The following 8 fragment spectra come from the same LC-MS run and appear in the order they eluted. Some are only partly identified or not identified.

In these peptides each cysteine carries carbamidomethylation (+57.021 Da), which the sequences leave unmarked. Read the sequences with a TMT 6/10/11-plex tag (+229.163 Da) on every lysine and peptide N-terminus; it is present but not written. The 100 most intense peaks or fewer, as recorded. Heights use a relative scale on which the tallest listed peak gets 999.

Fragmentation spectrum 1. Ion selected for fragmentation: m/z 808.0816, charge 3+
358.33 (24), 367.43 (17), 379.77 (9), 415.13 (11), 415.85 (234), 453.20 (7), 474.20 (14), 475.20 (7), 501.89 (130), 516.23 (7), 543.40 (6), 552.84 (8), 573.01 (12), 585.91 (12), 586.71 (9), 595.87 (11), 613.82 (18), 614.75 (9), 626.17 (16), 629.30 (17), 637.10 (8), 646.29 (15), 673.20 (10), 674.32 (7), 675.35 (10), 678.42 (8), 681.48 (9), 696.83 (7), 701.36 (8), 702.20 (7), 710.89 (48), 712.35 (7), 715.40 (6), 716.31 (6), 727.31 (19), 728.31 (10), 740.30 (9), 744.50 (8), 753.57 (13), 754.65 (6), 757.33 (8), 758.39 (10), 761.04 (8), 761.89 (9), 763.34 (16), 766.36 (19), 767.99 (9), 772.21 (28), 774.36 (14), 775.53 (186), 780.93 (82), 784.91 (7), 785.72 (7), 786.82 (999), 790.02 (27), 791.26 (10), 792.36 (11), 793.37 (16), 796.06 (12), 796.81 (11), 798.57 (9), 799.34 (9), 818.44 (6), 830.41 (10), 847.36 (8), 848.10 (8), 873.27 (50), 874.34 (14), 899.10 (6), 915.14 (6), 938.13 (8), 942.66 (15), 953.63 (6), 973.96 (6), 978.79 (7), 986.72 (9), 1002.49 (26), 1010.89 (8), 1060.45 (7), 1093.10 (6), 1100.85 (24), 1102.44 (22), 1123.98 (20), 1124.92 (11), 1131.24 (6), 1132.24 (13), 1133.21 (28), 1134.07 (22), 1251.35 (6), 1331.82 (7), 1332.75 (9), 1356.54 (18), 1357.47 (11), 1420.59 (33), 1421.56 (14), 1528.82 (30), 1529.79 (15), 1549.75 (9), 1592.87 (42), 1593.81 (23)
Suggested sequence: QKN[+0.9840]GDTSTEEPM[+15.9949]LNVQR
Confidence in the match: moderate, 80%
Alternatives: QKN[+0.9840]GDTSTEEP[+15.9949]MLNVQR (very low, 15%)
Positional isomers that this scan does not fully resolve.
Fragment ions for the first candidate: [(415.85, "b3++"), (501.89, "y8++ or b5++"), (775.53, "b10++"), (873.27, "y7+"), (874.34, "y7+ 13C"), (1592.87, "y14+"), (1593.81, "y14+ 13C")]

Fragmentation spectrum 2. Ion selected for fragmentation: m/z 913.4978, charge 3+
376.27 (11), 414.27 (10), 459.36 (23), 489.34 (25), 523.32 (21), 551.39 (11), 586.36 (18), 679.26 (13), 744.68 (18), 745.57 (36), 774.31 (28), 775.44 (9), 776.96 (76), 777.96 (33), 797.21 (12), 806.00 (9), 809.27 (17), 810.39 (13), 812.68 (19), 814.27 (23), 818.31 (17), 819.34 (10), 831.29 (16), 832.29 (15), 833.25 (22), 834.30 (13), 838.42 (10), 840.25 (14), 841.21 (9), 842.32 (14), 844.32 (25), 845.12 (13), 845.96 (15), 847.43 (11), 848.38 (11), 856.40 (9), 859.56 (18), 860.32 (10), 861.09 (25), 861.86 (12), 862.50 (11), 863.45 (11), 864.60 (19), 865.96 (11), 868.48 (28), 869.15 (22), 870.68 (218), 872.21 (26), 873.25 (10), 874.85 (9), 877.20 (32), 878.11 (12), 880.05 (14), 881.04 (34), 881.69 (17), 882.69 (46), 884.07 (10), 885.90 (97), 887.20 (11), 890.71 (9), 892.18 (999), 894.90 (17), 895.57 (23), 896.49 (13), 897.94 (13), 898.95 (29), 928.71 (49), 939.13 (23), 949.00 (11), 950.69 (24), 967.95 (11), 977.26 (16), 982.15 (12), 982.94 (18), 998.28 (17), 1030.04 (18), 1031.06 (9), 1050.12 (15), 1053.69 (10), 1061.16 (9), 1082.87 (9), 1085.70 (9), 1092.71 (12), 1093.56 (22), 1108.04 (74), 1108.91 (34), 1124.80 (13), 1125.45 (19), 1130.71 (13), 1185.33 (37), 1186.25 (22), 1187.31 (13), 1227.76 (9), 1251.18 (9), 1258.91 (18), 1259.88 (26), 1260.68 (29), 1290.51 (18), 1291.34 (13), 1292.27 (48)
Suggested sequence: ALHQYTLEPSEKPFDM[+15.9949]K with an M+1 precursor
Confidence in the match: moderate, 75%
Fragment ions: [(776.96, "y9++"), (928.71, "b12++"), (1108.04, "b15++")]

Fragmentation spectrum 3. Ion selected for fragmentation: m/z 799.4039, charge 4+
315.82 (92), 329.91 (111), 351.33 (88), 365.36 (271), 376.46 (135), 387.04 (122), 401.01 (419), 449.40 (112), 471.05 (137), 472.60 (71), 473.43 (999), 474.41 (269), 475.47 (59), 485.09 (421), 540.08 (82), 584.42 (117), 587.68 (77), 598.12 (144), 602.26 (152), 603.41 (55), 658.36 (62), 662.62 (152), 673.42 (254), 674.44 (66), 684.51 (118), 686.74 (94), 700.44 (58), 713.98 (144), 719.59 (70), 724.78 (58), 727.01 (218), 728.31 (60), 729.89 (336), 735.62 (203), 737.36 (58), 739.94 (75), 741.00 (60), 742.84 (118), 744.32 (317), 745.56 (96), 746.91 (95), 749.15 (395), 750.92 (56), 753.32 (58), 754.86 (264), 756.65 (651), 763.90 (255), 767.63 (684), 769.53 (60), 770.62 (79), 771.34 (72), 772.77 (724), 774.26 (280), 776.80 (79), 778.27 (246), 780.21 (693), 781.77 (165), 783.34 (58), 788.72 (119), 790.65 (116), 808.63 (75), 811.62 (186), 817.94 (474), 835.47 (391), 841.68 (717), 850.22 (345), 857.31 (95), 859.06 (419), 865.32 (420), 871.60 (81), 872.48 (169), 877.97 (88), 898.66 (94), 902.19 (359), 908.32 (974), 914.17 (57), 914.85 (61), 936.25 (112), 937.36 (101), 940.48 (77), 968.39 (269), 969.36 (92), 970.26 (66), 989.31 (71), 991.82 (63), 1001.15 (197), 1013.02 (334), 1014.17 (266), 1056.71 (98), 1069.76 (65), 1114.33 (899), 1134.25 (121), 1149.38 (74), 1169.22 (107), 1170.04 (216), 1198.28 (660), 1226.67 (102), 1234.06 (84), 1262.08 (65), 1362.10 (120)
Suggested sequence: not identified

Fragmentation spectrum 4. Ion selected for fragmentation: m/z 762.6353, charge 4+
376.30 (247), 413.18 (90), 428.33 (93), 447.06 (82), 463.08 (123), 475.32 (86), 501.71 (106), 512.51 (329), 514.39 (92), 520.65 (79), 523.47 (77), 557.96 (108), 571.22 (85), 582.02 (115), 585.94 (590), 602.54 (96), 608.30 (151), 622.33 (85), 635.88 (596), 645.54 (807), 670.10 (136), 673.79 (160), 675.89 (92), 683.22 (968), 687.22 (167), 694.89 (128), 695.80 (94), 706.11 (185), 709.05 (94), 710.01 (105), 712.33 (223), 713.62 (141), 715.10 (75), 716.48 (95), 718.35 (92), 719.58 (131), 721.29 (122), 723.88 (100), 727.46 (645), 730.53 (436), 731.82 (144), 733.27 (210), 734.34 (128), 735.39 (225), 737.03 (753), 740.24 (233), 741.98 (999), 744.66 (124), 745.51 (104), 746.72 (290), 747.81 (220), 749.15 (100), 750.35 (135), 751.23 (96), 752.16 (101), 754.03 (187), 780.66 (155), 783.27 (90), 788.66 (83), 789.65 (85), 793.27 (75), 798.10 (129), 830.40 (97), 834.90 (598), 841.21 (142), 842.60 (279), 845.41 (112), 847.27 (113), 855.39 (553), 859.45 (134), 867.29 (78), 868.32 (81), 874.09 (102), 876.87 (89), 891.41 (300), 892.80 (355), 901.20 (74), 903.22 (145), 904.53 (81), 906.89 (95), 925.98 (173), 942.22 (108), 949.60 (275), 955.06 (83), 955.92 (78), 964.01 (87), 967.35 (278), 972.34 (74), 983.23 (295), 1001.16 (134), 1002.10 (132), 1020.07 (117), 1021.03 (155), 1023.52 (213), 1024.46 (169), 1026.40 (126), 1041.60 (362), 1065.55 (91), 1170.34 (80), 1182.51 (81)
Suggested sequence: RTPLQHEAPLWMDQLCTGCM[+15.9949]K with an M+1 precursor
Confidence in the match: very high, 99%
Fragment ions: [(376.30, "y1+"), (523.47, "y2+"), (683.22, "y3+"), (740.24, "y4+"), (744.66, "y10++"), (841.21, "y5+"), (845.41, "b12++"), (891.41, "b20+++"), (903.22, "b13++"), (1001.16, "y6+"), (1023.52, "b15++"), (1182.51, "b18++")]

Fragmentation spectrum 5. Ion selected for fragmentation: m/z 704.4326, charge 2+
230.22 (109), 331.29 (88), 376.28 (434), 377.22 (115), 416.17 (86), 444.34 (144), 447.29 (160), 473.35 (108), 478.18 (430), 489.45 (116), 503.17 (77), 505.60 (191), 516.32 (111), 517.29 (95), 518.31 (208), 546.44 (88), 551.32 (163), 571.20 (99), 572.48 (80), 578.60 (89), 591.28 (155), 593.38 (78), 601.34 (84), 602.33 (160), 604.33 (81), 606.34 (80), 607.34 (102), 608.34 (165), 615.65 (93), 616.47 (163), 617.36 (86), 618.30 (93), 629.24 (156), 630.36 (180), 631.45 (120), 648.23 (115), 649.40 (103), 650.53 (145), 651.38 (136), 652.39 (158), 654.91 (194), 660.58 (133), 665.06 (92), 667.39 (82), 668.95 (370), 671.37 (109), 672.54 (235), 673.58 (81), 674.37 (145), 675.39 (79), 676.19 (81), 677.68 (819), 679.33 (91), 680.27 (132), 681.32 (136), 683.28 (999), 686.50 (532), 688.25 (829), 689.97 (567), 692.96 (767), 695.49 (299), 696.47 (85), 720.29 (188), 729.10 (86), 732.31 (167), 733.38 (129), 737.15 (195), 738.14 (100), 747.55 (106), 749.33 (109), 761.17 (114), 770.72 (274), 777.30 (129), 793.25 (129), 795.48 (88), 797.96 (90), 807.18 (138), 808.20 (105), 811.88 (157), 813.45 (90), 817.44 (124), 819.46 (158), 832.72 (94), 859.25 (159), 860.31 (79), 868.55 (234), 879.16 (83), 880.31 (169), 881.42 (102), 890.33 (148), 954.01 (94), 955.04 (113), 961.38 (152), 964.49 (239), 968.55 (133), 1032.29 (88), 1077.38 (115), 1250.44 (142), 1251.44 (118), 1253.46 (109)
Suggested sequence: TIFQ[+0.9840]GIAAK
Confidence in the match: very high, 99%
Fragment ions: [(331.29, "b1+"), (376.28, "y1+"), (377.22, "y1+ 13C"), (416.17, "a2+"), (444.34, "b2+"), (447.29, "y2+"), (518.31, "y3+"), (591.28, "b3+"), (688.25, "y5+"), (695.49, "p-H2O++"), (720.29, "b4+"), (777.30, "b5+"), (817.44, "y6+"), (890.33, "b6+"), (961.38, "b7+"), (964.49, "y7+")]

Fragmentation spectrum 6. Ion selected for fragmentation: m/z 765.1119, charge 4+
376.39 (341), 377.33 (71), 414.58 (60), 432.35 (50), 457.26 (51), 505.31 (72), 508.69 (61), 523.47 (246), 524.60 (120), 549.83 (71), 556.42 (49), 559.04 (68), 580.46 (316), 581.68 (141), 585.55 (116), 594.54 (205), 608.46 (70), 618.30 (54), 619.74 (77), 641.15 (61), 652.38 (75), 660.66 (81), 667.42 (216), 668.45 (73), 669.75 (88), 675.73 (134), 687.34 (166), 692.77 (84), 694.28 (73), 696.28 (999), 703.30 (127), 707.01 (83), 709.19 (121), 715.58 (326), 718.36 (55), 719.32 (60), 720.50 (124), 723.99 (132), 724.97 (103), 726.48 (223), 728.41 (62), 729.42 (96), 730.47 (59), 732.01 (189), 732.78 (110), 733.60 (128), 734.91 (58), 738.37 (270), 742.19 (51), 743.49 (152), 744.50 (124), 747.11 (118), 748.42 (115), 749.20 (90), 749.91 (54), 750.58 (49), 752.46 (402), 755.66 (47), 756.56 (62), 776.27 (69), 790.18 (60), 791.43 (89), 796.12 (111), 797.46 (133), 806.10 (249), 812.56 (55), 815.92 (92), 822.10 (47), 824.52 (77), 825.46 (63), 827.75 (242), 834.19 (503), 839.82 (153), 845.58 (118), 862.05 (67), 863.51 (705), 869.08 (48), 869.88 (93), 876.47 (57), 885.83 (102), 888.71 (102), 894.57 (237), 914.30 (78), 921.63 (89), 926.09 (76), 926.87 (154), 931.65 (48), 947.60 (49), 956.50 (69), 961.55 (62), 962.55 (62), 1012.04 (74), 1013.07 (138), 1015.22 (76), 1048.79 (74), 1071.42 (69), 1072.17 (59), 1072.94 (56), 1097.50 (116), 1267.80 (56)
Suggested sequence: SWDTGSPSSANAGYCASLTSCSGFK with an M+1 precursor
Confidence in the match: high, 95%
Fragment ions: [(376.39, "y1+"), (377.33, "y1+ 13C"), (523.47, "y2+"), (580.46, "y3+"), (608.46, "y9++"), (667.42, "y4+"), (668.45, "y4+ 13C"), (696.28, "b12++"), (715.58, "b13-H2O++"), (723.99, "y11++"), (834.19, "y13++"), (863.51, "b6+"), (921.63, "b16++"), (926.87, "y15++"), (1072.17, "b19++"), (1097.50, "y19++")]

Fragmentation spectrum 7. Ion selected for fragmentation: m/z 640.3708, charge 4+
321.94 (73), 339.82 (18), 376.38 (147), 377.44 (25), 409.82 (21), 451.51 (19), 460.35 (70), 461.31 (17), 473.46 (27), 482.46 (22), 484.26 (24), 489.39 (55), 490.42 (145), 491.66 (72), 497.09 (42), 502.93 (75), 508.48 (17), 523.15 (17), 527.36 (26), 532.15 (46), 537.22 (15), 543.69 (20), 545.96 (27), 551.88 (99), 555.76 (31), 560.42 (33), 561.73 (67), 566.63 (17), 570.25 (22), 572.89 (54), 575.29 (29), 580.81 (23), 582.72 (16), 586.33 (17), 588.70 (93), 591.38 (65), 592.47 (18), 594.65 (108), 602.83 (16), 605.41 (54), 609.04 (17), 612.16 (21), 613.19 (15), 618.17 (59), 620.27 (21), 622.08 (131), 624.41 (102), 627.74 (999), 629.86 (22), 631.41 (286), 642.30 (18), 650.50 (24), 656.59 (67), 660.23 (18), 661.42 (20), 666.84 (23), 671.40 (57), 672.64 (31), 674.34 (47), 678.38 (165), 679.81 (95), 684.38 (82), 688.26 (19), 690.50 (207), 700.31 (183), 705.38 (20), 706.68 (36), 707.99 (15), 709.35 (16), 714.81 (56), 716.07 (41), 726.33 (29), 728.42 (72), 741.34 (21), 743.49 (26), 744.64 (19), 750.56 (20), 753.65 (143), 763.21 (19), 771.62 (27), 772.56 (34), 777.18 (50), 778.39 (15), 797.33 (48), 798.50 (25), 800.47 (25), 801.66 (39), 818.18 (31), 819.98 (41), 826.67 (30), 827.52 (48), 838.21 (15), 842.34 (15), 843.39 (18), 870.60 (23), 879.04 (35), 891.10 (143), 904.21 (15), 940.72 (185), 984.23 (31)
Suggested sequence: ISGALFTNDKFQVSTNK with an M+1 precursor
Confidence in the match: very high, 99%
Fragment ions: [(376.38, "y1+"), (377.44, "y1+ 13C"), (490.42, "y2+"), (591.38, "y3+"), (592.47, "y3+ 13C"), (627.74, "b13+++"), (671.40, "b5+"), (678.38, "y4+"), (753.65, "b10++"), (891.10, "b12++"), (940.72, "b13++")]

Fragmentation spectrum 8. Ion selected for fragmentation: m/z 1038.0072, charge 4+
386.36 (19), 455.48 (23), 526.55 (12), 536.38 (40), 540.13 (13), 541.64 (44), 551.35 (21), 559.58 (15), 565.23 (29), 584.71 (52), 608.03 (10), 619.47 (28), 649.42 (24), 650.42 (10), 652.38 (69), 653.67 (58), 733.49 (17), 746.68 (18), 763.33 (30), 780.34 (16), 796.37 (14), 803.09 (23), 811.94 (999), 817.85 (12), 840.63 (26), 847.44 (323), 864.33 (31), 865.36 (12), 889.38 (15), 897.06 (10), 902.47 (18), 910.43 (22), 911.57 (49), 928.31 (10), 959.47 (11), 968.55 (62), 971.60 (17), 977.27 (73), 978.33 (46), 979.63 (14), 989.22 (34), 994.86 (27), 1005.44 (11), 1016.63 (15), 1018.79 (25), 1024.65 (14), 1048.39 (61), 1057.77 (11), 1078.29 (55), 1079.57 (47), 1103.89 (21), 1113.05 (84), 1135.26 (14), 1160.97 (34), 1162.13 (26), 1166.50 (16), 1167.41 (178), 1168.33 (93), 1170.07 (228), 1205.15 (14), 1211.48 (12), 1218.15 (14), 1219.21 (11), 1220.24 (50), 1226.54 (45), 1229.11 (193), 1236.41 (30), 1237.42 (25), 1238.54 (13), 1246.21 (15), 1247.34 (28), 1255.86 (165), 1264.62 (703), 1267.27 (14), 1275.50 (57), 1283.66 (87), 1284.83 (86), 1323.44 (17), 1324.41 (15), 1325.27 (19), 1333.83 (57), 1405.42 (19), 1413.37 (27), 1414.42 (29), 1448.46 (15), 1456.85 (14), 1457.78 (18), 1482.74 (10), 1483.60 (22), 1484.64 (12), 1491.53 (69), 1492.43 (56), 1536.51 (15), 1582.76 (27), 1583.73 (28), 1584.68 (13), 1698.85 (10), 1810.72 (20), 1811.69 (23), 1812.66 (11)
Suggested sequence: TGYTPDITGTSCVDLNECNQAPKPCN[+0.9840]FICK
Confidence in the match: low, 45%
Alternatives: TGYTPDITGTSCVDLNECNQ[+0.9840]APKPCNFICK (very low, 30%); TGYTPDITGTSCVDLNECN[+0.9840]QAPKPCNFICK (very low, 20%)
Positional isomers that this scan does not fully resolve.
Fragment ions for the first candidate: [(584.71, "y7++"), (763.33, "y8++"), (811.94, "y9++"), (847.44, "y10++"), (864.33, "b6+"), (865.36, "b6+ 13C"), (968.55, "y12++"), (977.27, "b7+"), (978.33, "b7+ 13C"), (1048.39, "y13++"), (1078.29, "b8+"), (1113.05, "y14++"), (1170.07, "y15++"), (1226.54, "y16++"), (1236.41, "b10+"), (1237.42, "b10+ 13C"), (1283.66, "y17++"), (1413.37, "y19++"), (1483.60, "b12+"), (1484.64, "b12+ 13C"), (1582.76, "b13+"), (1583.73, "b13+ 13C")]

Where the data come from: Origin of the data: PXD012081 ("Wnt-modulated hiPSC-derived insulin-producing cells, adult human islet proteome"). Species: Homo sapiens. Experimental condition: run type: fraction series; material: hiPSC-derived pancreatic endocrine cells and adult pancreatic islets (mixed in TMT pool); extract: basic pH reversed-phase peptide fraction. Proteins were cut into peptides with trypsin. Fragmentation was carried out by CID, with Orbitrap Fusion as the instrument. Fragment m/z values are accurate only to about 0.5.